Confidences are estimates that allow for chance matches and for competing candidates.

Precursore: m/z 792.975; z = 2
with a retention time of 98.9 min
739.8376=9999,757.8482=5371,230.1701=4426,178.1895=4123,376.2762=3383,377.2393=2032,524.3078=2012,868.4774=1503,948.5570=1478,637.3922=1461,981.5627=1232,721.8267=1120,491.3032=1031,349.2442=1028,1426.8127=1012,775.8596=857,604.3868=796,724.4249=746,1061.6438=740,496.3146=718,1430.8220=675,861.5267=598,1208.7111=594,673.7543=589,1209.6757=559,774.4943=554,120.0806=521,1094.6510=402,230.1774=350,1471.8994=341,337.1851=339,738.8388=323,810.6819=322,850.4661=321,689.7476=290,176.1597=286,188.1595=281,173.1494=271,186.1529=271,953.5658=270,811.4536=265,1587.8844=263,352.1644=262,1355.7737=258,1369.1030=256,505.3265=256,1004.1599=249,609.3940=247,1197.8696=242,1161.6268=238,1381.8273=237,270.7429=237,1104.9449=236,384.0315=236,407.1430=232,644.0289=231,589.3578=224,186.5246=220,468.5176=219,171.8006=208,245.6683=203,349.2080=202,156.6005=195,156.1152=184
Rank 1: (+229.16)-FFLSSGLIDK(+229.16)
Certainty: high
Chemical formula: C70[13C]8H123N13[15N]2O19
Calculated mass: 1583.9329 Da
Cleavages seen: 9 of 9
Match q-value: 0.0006
Source protein: Transmembrane protein 43 (TMEM43, Q9BTV4)
Species: Homo sapiens
Residues whose order the peaks leave open: none
Labelled peaks: 120.0806 [imm F] | 230.1701 [whole tag] | 349.2442 [a1+] | 376.2762 [y1+] | 377.2393 [b1+] | 491.3032 [y2+] | 496.3146 [a2+] | 524.3078 [b2+] | 604.3868 [y3+] | 609.3940 [a3+] | 637.3922 [b3+] | 724.4249 [b4+] | 774.4943 [y5+] | 811.4536 [b5+] | 850.4661 [b6-H2O+] | 861.5267 [y6+] | 868.4774 [b6+] | 948.5570 [y7+] | 953.5658 [a7+] | 981.5627 [b7+] | 1061.6438 [y8+] | 1094.6510 [b8+] | 1208.7111 [y9+] | 1209.6757 [b9+]

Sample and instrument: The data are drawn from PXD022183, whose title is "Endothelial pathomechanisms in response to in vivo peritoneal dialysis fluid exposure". Derived from Homo sapiens. Enzyme: trypsin. Spectra from Q Exactive, fragmentation method HCD.